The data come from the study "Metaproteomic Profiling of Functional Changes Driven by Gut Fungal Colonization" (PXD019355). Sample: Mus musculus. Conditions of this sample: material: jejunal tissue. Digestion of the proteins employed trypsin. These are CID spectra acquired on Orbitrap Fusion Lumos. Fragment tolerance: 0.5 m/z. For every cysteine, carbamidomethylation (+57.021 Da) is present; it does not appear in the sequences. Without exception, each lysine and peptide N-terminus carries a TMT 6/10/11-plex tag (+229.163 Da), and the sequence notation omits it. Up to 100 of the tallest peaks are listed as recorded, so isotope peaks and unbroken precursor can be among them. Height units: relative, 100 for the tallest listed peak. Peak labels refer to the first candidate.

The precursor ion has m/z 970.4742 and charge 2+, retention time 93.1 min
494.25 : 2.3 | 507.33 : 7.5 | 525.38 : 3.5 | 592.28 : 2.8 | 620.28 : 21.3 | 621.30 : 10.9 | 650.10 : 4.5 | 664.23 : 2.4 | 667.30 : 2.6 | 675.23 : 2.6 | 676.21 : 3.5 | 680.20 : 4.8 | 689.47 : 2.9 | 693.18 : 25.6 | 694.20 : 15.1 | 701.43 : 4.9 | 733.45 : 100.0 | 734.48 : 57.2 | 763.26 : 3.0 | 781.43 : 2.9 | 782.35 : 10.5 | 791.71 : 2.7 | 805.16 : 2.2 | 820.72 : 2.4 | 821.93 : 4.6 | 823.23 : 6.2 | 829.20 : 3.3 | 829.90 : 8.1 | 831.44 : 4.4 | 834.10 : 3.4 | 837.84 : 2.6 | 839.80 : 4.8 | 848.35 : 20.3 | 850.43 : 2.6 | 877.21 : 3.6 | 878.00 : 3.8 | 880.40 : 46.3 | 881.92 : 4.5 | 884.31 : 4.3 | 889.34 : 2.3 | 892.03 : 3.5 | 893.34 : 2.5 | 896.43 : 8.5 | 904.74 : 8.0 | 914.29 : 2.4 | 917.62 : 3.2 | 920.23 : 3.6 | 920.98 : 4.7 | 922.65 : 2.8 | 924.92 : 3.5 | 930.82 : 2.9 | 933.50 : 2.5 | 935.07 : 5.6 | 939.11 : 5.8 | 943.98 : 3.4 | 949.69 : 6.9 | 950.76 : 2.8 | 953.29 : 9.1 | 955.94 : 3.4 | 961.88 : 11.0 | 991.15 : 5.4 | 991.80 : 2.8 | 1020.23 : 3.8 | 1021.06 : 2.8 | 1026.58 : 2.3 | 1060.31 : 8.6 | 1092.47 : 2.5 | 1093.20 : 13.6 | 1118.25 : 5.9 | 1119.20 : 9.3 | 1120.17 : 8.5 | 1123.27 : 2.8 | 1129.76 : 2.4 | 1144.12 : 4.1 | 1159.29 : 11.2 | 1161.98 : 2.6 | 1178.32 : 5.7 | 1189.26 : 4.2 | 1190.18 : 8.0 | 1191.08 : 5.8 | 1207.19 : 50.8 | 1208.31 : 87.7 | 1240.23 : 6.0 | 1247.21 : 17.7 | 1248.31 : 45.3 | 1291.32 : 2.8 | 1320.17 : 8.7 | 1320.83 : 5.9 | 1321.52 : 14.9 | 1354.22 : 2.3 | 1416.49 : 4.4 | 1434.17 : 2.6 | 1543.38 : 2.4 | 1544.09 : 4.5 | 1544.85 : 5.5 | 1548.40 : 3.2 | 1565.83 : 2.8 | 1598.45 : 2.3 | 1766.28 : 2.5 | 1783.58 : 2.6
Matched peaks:
592.28 a4
620.28 b4
621.30 b4 iso1
693.18 y6
694.20 y6 iso1
733.45 b5
734.48 b5 iso1
805.16 y7-NH3
1093.20 y9-NH3
1118.25 b8
1189.26 y10-H2O
1190.18 y10-NH3
1191.08 y10-NH3 iso1
1207.19 y10
1247.21 b9
1320.17 y11
1416.49 y12-NH3
Candidates, best first:
1. GGYILPCQEPAQNTY, probability 99%
Mods: only the fixed ones | Molecular formula: C83[13C]4H131N20[15N]O27S | Calculated mass: 1938.9349 Da | Intensity explained: 39% | Species: Mus musculus | Stretches of unproven order: G1-I4, P6-Q8, P10-Y15